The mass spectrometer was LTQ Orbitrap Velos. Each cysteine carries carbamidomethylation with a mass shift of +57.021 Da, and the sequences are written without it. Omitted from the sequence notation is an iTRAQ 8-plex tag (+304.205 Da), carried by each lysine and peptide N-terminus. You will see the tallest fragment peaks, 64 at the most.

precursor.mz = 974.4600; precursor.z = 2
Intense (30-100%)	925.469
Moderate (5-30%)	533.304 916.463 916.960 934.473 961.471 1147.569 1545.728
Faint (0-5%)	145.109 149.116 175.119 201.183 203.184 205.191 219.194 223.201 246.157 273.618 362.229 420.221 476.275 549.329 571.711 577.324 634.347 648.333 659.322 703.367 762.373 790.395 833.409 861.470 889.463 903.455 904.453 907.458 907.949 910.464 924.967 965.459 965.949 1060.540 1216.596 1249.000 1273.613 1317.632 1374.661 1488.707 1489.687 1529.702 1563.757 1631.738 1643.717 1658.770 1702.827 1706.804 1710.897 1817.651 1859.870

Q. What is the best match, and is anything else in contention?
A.
* GNTGS[+79.9663]SVGAANDLSSAR (firm)

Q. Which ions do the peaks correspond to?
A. 175.12 [y1] | 246.16 [y2] | 420.22 [y4] | 533.30 [y5] | 648.33 [y6] | 762.37 [y7] | 833.41 [y8] | 904.45 [y9] | 961.47 [y10] | 1060.54 [y11] | 1147.57 [y12] | 362.23 [b1] | 476.28 [b2] | 577.32 [b3] | 634.35 [b4] | 1216.60 [y13-H3PO4] | 1273.61 [y14-H3PO4] | 1374.66 [y15-H3PO4] | 1488.71 [y16-H3PO4] | 703.37 [b5-H3PO4] | 790.40 [b6-H3PO4] | 889.46 [b7-H3PO4] | 1317.63 [b12-H3PO4] | 549.33 [a3] | 925.47 [precursor-H3PO4++] | 965.46 [precursor-H2O++] | 965.95 [precursor-NH3++] | 1489.69 [y16-H3PO4 13C]

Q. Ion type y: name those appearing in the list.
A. y1, y2, y4, y5, y6, y7, y8, y9, y10, y11 and y12.

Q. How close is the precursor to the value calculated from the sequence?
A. m/z calculated: 974.4574. Resulting error: +2.7 ppm.

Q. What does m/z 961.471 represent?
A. At m/z 961.471 the ion is y10, which denotes the last 10 residues (GAANDLSSAR), charge 1+.

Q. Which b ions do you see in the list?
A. b1, b2, b3 and b4.